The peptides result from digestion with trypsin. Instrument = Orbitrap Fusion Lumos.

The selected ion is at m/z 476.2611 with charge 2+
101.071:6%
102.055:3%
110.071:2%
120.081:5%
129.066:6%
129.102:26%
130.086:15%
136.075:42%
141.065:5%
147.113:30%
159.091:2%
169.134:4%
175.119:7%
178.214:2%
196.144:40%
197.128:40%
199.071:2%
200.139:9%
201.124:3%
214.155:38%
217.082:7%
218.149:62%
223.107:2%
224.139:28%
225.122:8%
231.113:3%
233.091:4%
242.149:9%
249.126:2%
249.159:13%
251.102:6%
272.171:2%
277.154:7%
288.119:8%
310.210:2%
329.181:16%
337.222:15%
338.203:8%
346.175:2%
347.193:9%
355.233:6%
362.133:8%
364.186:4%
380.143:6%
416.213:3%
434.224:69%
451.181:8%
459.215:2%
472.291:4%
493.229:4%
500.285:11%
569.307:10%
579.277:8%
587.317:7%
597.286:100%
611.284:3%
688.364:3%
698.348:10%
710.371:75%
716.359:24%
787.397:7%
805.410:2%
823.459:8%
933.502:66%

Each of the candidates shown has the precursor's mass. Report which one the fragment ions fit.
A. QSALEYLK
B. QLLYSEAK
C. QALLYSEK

QLLYSEAK, listed as B. b and y ions that find a matching peak: 3 for A, 10 for B and 3 for C.

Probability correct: 0.99
Peak identities:
  101.07 a1
  102.06 imm. E
  129.10 y1-18
  130.09 y1-17
  136.08 imm. Y
  147.11 y1
  199.07 int SE-18
  200.14 y2-18
  201.12 y2-17
  214.16 a2
  217.08 int SE
  218.15 y2
  223.11 int YS-28
  224.14 b2-18
  225.12 b2-17
  233.09 int YS-18
  242.15 b2
  249.16 int LY-28
  251.10 int YS
  277.15 int LY
  288.12 int SEA
  329.18 y3-18
  337.22 b3-18
  338.20 b3-17
  346.18 int LYS-18
  347.19 y3
  355.23 b3
  362.13 int YSE-18
  364.19 int LYS
  380.14 int YSE
  416.21 y4-18
  434.22 y4
  451.18 int YSEA
  493.23 int LYSE
  500.29 b4-18
  579.28 y5-18
  587.32 b5-18
  597.29 y5
  710.37 y6
  716.36 b6-18
  787.40 b7-18
  805.41 b7
  823.46 y7